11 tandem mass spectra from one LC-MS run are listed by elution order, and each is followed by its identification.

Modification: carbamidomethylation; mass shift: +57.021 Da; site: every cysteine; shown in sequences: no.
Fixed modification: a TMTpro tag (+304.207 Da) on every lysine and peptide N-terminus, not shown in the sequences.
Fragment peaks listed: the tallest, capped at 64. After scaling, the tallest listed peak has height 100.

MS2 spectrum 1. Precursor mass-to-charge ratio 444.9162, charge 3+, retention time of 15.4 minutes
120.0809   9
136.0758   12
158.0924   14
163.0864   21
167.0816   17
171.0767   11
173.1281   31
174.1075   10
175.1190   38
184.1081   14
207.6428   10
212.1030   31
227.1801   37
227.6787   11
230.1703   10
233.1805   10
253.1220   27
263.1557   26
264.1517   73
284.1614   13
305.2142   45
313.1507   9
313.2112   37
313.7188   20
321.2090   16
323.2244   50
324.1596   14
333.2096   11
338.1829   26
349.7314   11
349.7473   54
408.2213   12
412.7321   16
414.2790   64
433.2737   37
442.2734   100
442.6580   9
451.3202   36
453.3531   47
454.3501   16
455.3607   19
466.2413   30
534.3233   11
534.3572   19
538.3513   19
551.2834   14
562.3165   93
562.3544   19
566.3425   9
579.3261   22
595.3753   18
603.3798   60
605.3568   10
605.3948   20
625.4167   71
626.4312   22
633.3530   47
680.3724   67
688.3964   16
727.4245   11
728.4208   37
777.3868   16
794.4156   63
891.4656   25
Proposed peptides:
1) HPNTIQYR (confidence 99%)
Cleavages seen: 7 of 7
Species: Mus musculus
Peaks accounted for: Imm-Y 136.0758 | y1-NH3 158.0924 | y1 175.1190 | tag ion 305.2142 | internal-PNT 313.1507 | y2 338.1829 | a1 414.2790 | b1 442.2734 | y3 466.2413 | y4 579.3261 | y5 680.3724 | y6-NH3 777.3868 | y6 794.4156 | y7 891.4656

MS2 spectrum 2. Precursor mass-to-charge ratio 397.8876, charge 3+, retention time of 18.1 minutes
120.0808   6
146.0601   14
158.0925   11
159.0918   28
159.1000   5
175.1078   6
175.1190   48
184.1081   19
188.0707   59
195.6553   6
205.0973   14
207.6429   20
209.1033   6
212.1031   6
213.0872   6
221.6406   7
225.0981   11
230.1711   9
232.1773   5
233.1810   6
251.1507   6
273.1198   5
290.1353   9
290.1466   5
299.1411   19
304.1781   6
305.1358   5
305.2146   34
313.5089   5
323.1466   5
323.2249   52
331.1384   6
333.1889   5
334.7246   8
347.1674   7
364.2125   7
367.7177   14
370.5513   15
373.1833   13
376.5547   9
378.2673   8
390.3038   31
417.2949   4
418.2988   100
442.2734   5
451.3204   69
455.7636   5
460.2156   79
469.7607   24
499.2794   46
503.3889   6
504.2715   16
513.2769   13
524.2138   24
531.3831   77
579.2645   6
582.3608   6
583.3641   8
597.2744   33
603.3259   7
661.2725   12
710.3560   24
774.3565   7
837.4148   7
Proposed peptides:
1) ILHSM(ox)DR (confidence 98%)
Cleavages seen: 5 of 6
Species: Mus musculus
Peaks accounted for: y1-NH3 158.0925 | y1 175.1190 | y2-NH3 273.1198 | y2 290.1466 | y5-CH4SO²⁺ 299.1411 | tag ion 305.2146 | y5²⁺ 331.1384 | b3²⁺ 334.7246 | y3-CH4SO 373.1833 | p-CH4SO³⁺ 376.5547 | a1 390.3038 | b1 418.2988 | y4-CH4SO 460.2156 | a2 503.3889 | y4 524.2138 | b2 531.3831 | y5-CH4SO 597.2744 | y5 661.2725 | y6-CH4SO 710.3560 | y6 774.3565

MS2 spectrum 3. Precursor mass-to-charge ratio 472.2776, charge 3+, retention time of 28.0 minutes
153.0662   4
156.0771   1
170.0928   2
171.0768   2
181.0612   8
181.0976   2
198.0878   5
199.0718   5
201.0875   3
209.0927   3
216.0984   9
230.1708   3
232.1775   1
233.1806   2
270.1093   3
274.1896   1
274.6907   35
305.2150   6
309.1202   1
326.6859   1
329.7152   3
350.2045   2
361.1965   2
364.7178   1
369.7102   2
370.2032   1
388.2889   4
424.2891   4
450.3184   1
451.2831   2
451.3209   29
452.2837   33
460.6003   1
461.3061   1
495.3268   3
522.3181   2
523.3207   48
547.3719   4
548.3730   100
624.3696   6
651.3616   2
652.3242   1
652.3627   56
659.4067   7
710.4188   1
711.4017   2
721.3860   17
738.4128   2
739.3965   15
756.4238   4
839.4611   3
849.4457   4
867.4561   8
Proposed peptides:
1) FAESQPK (confidence 99%)
Cleavages seen: 6 of 6
Species: Mus musculus
Peaks accounted for: internal-SQ-H2O 198.0878 | internal-AE 201.0875 | internal-SQ 216.0984 | y2²⁺ 274.6907 | tag ion 305.2150 | a1 424.2891 | y1 451.3209 | b1 452.2837 | a2 495.3268 | b2 523.3207 | y2 548.3730 | a3 624.3696 | b3 652.3627 | y3-NH3 659.4067 | a4 711.4017 | b4-H2O 721.3860 | b4 739.3965 | a5 839.4611 | b5-H2O 849.4457 | b5 867.4561

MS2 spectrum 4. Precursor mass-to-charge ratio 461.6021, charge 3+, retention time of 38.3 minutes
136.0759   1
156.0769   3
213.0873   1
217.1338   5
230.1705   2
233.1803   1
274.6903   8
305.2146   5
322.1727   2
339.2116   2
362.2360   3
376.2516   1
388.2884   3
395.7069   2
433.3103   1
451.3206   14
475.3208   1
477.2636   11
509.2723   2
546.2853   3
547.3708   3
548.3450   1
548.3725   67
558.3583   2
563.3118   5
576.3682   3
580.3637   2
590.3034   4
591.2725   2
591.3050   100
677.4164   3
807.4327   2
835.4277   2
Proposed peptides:
1) GDNPFPK (confidence 95%)
Cleavages seen: 5 of 6
Species: Mus musculus
Peaks accounted for: y2²⁺ 274.6903 | tag ion 305.2146 | b1 362.2360 | y1-H2O 433.3103 | y1 451.3206 | b2 477.2636 | y2 548.3725 | a3 563.3118 | b3 591.3050 | a5 807.4327 | b5 835.4277

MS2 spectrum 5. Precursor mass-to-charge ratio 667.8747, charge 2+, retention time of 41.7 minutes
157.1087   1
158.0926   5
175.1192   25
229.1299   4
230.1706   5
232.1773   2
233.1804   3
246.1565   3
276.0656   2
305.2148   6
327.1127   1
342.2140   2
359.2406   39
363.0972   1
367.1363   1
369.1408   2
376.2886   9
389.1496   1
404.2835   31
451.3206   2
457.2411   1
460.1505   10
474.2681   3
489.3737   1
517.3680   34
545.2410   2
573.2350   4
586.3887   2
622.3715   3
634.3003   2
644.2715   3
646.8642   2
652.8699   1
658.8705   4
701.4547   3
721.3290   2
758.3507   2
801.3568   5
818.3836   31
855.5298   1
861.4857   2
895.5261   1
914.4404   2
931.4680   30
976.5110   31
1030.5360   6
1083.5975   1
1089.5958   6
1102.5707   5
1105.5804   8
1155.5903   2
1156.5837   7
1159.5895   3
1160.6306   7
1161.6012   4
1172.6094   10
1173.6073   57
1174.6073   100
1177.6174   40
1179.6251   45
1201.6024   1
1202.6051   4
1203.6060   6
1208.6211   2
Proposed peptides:
1) VLPSCDLAR (confidence 99%)
Cleavages seen: 8 of 8
Species: Mus musculus
Peaks accounted for: y1-H2O 157.1087 | y1-NH3 158.0926 | y1 175.1192 | y2-NH3 229.1299 | y2 246.1565 | internal-CD 276.0656 | tag ion 305.2148 | y3-NH3 342.2140 | y3 359.2406 | internal-SCD 363.0972 | a1 376.2886 | internal-CDL 389.1496 | b1 404.2835 | y4-NH3 457.2411 | internal-PSCD 460.1505 | y4 474.2681 | a2 489.3737 | b2 517.3680 | internal-PSCDL 573.2350 | y5 634.3003 | internal-PSCDLA 644.2715 | p-H2O²⁺ 658.8705 | b4 701.4547 | y6 721.3290 | y7-NH3 801.3568 | y7 818.3836 | b5 861.4857 | y8-NH3 914.4404 | y8 931.4680 | b6 976.5110 | b7 1089.5958 | b8 1160.6306

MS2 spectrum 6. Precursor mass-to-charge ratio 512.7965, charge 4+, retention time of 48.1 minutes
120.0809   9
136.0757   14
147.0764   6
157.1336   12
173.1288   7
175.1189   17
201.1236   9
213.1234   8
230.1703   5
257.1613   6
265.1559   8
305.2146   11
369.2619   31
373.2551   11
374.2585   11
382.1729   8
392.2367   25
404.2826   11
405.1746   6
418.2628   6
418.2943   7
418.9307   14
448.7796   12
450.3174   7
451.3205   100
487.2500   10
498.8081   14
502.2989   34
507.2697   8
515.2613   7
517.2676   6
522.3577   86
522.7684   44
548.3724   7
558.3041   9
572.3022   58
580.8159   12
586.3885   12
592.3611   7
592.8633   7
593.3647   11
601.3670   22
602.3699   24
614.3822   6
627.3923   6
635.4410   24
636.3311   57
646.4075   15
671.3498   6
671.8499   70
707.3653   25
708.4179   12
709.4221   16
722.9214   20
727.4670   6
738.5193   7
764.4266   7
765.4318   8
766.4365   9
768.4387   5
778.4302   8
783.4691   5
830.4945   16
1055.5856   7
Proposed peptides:
1) SDVHTEAVQAALAK (confidence 99%)
Cleavages seen: 9 of 13
Peaks accounted for: tag ion 305.2146 | y1 451.3205 | b6²⁺ 487.2500 | b2 507.2697 | y2 522.3577 | b7²⁺ 522.7684 | b8²⁺ 572.3022 | y3 635.4410 | b9²⁺ 636.3311 | b10²⁺ 671.8499 | b11²⁺ 707.3653

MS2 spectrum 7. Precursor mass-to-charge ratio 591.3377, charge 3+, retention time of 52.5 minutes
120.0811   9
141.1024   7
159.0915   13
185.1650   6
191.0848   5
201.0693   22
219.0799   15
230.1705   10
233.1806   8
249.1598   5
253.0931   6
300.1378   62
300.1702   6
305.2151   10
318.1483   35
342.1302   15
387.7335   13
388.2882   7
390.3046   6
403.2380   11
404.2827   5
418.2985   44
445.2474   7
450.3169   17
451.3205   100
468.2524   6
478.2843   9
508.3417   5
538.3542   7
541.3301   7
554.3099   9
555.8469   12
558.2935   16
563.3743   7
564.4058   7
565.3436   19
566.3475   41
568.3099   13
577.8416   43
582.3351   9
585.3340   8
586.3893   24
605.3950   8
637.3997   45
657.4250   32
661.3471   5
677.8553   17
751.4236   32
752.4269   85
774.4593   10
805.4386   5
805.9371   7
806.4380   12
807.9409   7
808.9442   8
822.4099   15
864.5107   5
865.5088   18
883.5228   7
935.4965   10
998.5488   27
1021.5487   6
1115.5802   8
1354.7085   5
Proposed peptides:
1) LPAAPEDHWK (confidence 99%)
Cleavages seen: 7 of 9
Species: Mus musculus
Peaks accounted for: Imm-W 159.0915 | tag ion 305.2151 | internal-PED 342.1302 | y3²⁺ 387.7335 | a1 390.3046 | b1 418.2985 | y4²⁺ 445.2474 | y1 451.3205 | y6²⁺ 558.2935 | b8²⁺ 568.3099 | p-H2O³⁺ 585.3340 | b3 586.3893 | y2 637.3997 | b4 657.4250 | b9²⁺ 661.3471 | y9²⁺ 677.8553 | y3 774.4593 | b6-H2O 865.5088 | b6 883.5228 | b7 998.5488 | y6 1115.5802 | y9 1354.7085

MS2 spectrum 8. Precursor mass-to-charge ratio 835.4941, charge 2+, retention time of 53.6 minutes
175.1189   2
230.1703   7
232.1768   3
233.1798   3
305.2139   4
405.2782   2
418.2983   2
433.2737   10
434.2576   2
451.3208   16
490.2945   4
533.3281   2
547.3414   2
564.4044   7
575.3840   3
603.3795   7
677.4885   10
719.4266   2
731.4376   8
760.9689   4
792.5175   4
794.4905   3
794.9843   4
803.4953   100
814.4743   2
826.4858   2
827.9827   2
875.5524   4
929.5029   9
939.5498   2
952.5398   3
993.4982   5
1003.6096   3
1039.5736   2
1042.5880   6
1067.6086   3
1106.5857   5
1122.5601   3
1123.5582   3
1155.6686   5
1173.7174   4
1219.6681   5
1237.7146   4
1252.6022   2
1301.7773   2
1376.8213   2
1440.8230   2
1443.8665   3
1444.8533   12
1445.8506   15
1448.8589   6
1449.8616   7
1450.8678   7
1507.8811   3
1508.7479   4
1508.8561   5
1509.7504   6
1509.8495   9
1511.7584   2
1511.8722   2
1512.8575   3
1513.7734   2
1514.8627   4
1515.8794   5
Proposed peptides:
1) QGLQM(ox)DILK (confidence 99%)
Cleavages seen: 8 of 8
Species: Mus musculus
Peaks accounted for: tag ion 305.2139 | a1 405.2782 | b1 433.2737 | y1 451.3208 | b2 490.2945 | y2 564.4044 | a3 575.3840 | b3 603.3795 | y3 677.4885 | b4 731.4376 | y4 792.5175 | p-CH4SO²⁺ 803.4953 | b5-CH4SO 814.4743 | p-H2O²⁺ 826.4858 | y5-CH4SO 875.5524 | b6-CH4SO 929.5029 | y5 939.5498 | b6 993.4982 | y6-CH4SO 1003.6096 | b7-CH4SO 1042.5880 | y6 1067.6086 | b7 1106.5857 | b8-CH4SO 1155.6686 | y8-CH4SO 1173.7174 | b8 1219.6681 | y8 1237.7146

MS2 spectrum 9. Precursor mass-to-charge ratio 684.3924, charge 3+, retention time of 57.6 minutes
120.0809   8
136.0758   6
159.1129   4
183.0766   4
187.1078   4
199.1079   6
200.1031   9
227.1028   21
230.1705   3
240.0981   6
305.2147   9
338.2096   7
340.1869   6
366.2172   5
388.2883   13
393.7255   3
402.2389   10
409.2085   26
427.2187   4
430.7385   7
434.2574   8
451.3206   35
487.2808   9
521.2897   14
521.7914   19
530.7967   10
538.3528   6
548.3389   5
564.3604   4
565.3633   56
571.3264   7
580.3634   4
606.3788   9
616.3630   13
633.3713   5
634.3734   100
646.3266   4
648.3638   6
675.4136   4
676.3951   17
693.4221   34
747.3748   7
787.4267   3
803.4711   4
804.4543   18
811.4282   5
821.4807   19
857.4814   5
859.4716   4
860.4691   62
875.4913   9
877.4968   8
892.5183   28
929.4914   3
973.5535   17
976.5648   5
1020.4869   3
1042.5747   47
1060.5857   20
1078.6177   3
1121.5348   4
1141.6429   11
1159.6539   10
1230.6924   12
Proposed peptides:
1) ESLPELSVAQQNK (confidence 99%)
Cleavages seen: 11 of 12
Species: Mus musculus
Peaks accounted for: internal-SV-CO 159.1129 | internal-SV 187.1078 | internal-PE-CO 199.1079 | internal-AQ 200.1031 | internal-PE 227.1028 | tag ion 305.2147 | internal-LPE 340.1869 | internal-SLPE 427.2187 | b1 434.2574 | y1 451.3206 | b2 521.2897 | y2-NH3 548.3389 | y2 565.3633 | a3 606.3788 | b3-H2O 616.3630 | b3 634.3734 | y3-H2O 675.4136 | y3-NH3 676.3951 | y3 693.4221 | y4-H2O 803.4711 | y4-NH3 804.4543 | y4 821.4807 | b5 860.4691 | y5-NH3 875.4913 | y5 892.5183 | b6 973.5535 | b7-H2O 1042.5747 | b7 1060.5857 | y7 1078.6177 | b8-H2O 1141.6429 | b8 1159.6539 | b9 1230.6924

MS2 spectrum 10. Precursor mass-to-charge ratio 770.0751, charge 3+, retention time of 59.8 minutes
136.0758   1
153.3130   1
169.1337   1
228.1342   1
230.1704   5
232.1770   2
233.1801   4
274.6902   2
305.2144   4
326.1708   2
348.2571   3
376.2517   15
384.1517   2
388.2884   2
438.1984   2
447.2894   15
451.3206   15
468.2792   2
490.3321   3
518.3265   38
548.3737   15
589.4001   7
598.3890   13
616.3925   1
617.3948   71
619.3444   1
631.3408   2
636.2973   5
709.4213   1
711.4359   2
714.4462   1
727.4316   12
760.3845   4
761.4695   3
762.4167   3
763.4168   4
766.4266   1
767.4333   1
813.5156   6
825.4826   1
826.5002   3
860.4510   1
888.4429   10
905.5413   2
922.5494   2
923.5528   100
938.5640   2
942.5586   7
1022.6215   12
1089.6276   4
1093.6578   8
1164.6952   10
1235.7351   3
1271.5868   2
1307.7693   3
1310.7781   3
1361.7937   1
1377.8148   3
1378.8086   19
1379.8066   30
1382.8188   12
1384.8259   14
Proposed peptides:
1) YYEQPDNGVLNYPK (confidence 90%)
Cleavages seen: 10 of 13
Species: Mus musculus
Peaks accounted for: Imm-Y 136.0758 | y2²⁺ 274.6902 | tag ion 305.2144 | y1 451.3206 | b1 468.2792 | y2 548.3737 | b2 631.3408 | y3 711.4359 | b3 760.3845 | y4 825.4826 | a4 860.4510 | b4 888.4429 | y5 938.5640 | b8 1271.5868

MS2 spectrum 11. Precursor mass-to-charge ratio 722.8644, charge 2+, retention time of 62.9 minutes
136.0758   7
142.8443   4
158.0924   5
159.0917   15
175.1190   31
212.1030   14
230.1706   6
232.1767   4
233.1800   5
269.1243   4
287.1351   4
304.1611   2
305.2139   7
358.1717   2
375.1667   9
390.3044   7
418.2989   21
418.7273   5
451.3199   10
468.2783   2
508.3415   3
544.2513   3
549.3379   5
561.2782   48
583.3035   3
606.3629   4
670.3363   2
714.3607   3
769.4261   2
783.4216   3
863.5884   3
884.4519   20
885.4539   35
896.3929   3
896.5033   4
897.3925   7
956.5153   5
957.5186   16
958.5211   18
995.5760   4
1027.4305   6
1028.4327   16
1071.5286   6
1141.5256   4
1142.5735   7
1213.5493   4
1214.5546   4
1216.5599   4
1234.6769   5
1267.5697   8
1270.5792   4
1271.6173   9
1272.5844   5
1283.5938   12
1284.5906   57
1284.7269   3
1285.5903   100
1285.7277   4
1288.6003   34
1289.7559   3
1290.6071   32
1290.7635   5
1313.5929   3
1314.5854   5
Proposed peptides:
1) IMGYDWAER (confidence 99%)
Cleavages seen: 7 of 8
Species: Mus musculus
Peaks accounted for: Imm-Y 136.0758 | y1-NH3 158.0924 | Imm-W 159.0917 | y1 175.1190 | y2-NH3 287.1351 | y2 304.1611 | tag ion 305.2139 | y3-NH3 358.1717 | a1 390.3044 | b1 418.2989 | y4-NH3 544.2513 | b2 549.3379 | y4 561.2782 | b3 606.3629 | b4 769.4261 | b5 884.4519 | y7 896.3929 | y8 1027.4305

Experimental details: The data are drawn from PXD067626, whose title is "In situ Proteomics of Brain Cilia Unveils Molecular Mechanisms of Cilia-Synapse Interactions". In terms of species, the sample is from Mus musculus. Digestion of the proteins employed trypsin. Spectra were acquired by HCD fragmentation.